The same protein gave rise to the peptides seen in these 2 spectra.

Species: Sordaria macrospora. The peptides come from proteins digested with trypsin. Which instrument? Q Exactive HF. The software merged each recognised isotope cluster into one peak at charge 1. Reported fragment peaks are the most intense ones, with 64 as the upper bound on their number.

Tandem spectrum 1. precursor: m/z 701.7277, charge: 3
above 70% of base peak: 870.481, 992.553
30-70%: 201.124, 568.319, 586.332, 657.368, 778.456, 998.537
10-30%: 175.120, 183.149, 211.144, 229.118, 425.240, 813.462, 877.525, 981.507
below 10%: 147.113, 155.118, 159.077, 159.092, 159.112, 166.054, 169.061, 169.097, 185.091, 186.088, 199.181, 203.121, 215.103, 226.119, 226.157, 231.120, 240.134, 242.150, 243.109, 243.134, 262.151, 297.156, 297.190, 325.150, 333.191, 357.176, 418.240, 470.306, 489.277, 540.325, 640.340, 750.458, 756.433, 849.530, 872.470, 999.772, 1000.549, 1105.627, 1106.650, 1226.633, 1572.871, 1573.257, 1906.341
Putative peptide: RPSVGAPLVDIQGGVAPAGVSR [99%]
Explained peaks: 169.097 int(AP), 175.120 y1, 183.149 int(PL-CO), 185.091 int(PS), 186.088 int(QG), 201.124 int(DI-CO), 211.144 int(PL), 215.103 int(VD), 226.119 int(GAP), 229.118 int(DI), 240.134 int(APA), 242.150 int(IQ), 243.109 int(QGG), 262.151 y2, 297.156 int(APAG), 333.191 b7^2, 357.176 int(DIQ), 418.240 y4, 425.240 int(PLVD), 489.277 y5, 540.325 a6, 568.319 b6, 586.332 y6, 640.340 y7-NH3, 657.368 y7, 750.458 a8, 756.433 y8, 778.456 b8, 813.462 y9, 849.530 a9, 870.481 y10, 877.525 b9, 981.507 y11-NH3, 992.553 b10, 998.537 y11, 1105.627 b11, 1226.633 y13

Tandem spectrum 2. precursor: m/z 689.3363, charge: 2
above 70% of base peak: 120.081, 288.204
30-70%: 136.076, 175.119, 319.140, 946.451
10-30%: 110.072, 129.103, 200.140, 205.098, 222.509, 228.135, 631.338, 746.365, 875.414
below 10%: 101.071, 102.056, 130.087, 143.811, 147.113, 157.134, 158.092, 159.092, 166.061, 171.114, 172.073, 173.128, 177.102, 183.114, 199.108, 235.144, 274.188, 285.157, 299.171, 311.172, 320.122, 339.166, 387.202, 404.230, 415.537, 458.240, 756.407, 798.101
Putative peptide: FGNLAEDVEDIR [99%]
Explained peaks: 102.056 imm(E), 120.081 imm(F), 158.092 y1-NH3, 172.073 int(GN), 175.119 y1, 177.102 a2, 200.140 int(NL-CO), 205.098 b2, 228.135 int(NL), 285.157 int(GNL), 288.204 y2, 299.171 int(NLA), 319.140 b3, 631.338 y5, 746.365 y6, 875.414 y7, 946.451 y8

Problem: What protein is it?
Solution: Alpha-1,4 glucan phosphorylase (SMACR_09126, A0A8S8ZGG3).

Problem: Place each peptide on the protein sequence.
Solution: RPSVGAPLVDIQGGVAPAGVSR (15-36), FGNLAEDVEDIR (766-777).

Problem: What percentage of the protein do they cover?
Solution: 4% of the protein: 34 of 887 residues.